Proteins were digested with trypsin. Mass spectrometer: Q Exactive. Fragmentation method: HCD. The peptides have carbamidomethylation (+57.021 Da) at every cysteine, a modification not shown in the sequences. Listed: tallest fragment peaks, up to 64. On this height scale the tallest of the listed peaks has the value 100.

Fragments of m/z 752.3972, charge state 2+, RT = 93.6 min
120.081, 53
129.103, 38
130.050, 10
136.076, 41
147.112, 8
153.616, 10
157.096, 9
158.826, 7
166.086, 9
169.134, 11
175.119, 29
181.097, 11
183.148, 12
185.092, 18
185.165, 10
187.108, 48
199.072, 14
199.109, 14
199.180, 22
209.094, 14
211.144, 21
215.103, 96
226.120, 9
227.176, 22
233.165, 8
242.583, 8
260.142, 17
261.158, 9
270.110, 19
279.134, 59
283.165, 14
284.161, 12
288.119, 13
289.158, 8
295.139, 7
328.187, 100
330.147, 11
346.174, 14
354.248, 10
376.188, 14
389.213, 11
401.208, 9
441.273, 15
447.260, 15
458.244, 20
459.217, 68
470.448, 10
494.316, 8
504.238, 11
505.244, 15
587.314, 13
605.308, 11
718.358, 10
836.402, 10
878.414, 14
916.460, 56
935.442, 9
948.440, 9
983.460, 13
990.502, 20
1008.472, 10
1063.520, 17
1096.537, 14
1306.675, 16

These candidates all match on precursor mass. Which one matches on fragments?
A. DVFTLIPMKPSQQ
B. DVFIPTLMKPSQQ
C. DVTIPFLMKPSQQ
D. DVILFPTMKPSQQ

D fits best.

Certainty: secure, 99%
Fragment matches:
- 120.081: immonium F
- 130.050: y1-NH3
- 187.108: a2
- 215.103: b2
- 328.187: b3
- 330.147: internal-PTM
- 346.174: internal-FPT
- 441.273: b4
- 458.244: internal-PTMK
- 459.217: y4
- 587.314: y5
- 718.358: y6
- 916.460: y8
- 1063.520: y9